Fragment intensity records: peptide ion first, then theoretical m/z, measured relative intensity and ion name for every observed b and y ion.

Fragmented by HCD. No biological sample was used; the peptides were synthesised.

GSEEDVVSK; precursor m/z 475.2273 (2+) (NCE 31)
145.061 (0.420) b2+
147.113 (0.270) y1+
234.145 (1.000) y2+
274.103 (0.040) b3+
333.213 (0.640) y3+
432.282 (0.280) y4+
446.717 (0.010) y8++
518.173 (0.010) b5+
547.309 (0.580) y5+
617.241 (0.010) b6+
676.351 (0.930) y6+
805.394 (0.590) y7+

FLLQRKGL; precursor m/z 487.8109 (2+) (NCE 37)
132.102 (0.050) y1+
189.123 (0.020) y2+
261.160 (0.140) b2+
301.193 (0.020) y5++
317.218 (0.050) y3+
357.735 (0.110) y6++
374.244 (0.020) b3+
414.277 (0.070) y7++
473.319 (0.070) y4+
601.378 (0.470) y5+
714.462 (1.000) y6+
827.546 (0.230) y7+

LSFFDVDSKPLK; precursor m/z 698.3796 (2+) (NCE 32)
147.113 (0.540) y1+
201.123 (0.460) b2+
260.197 (0.400) y2+
348.192 (0.160) b3+
357.250 (0.990) y3+
485.345 (0.130) y4+
524.787 (0.400) y9++
572.377 (0.420) y5+
598.322 (0.330) y10++
641.838 (0.270) y11++
687.404 (0.530) y6+
786.472 (0.510) y7+
901.499 (1.000) y8+
1048.567 (0.710) y9+
1136.562 (0.110) b10+
1195.636 (0.240) y10+
1282.668 (0.150) y11+

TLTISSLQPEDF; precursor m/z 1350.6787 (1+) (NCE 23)
316.187 (0.020) b3+
429.271 (0.040) b4+
507.209 (0.330) y4+
516.303 (0.070) b5+
603.335 (0.080) b6+
635.267 (0.470) y5+
716.419 (0.200) b7+
748.351 (0.070) y6+
835.383 (0.080) y7+
844.477 (1.000) b8+
922.415 (0.140) y8+
941.530 (0.030) b9+
1035.499 (0.040) y9+
1070.573 (0.050) b10+
1136.547 (0.060) y10+
1185.600 (0.110) b11+

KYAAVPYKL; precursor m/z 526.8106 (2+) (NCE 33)
132.102 (0.026) y1+
260.197 (0.564) y2+
292.166 (0.308) b2+
363.203 (0.077) b3+
423.260 (0.103) y3+
434.240 (0.103) b4+
520.313 (1.000) y4+
533.308 (0.718) b5+
619.381 (0.128) y5+
630.361 (0.103) b6+
690.419 (0.077) y6+
761.456 (0.359) y7+
793.424 (0.513) b7+
924.519 (0.308) y8+

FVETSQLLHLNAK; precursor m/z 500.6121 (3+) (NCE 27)
147.113 (0.040) y1+
218.150 (0.050) y2+
247.144 (0.250) b2+
291.672 (0.020) y5++
332.193 (0.070) y3+
376.187 (0.020) b3+
404.756 (0.020) y7++
445.277 (0.090) y4+
468.785 (0.030) y8++
512.301 (0.180) y9++
562.825 (0.320) y10++
582.336 (0.230) y5+
627.346 (1.000) y11++
676.880 (0.230) y12++
695.420 (0.180) y6+
808.504 (0.120) y7+
936.562 (0.030) y8+
1023.595 (0.060) y9+
1124.642 (0.020) y10+

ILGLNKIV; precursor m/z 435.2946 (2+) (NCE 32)
118.086 (0.368) y1+
227.175 (0.763) b2+
231.170 (0.079) y2+
284.197 (0.237) b3+
359.265 (0.368) y3+
473.308 (0.211) y4+
639.419 (0.790) b6+
643.414 (1.000) y6+
752.503 (0.184) b7+
756.498 (0.526) y7+

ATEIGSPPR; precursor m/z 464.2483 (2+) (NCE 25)
173.092 (0.160) b2+
175.119 (0.010) y1+
257.143 (0.010) y5++
272.172 (0.020) y2+
302.135 (0.280) b3+
313.685 (0.010) y6++
369.224 (0.310) y3+
378.206 (0.030) y7++
415.219 (0.060) b4+
428.730 (0.030) y8++
456.257 (0.170) y4+
472.240 (0.020) b5+
513.278 (1.000) y5+
559.272 (0.010) b6+
626.362 (0.410) y6+
755.405 (0.230) y7+

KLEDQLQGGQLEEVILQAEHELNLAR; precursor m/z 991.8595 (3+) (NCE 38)
175.119 (0.710) y1+
242.186 (0.170) b2+
246.156 (0.060) y2+
359.240 (0.110) y3+
371.229 (0.210) b3+
426.738 (0.110) y7++
473.283 (0.210) y4+
486.256 (0.310) b4+
549.283 (0.080) b10++
586.367 (0.650) y5+
614.314 (0.220) b5+
647.349 (0.070) y11++
670.346 (0.090) b12++
715.410 (0.500) y6+
727.398 (0.360) b6+
852.469 (0.930) y7+
855.457 (0.450) b7+
969.500 (0.180) b9+
981.511 (0.550) y8+
1052.548 (1.000) y9+
1097.559 (0.490) b10+
1180.607 (0.720) y10+
1210.643 (0.100) b11+
1293.691 (0.860) y11+
1339.685 (0.190) b12+
1406.775 (0.390) y12+
1468.728 (0.070) b13+
1505.844 (0.210) y13+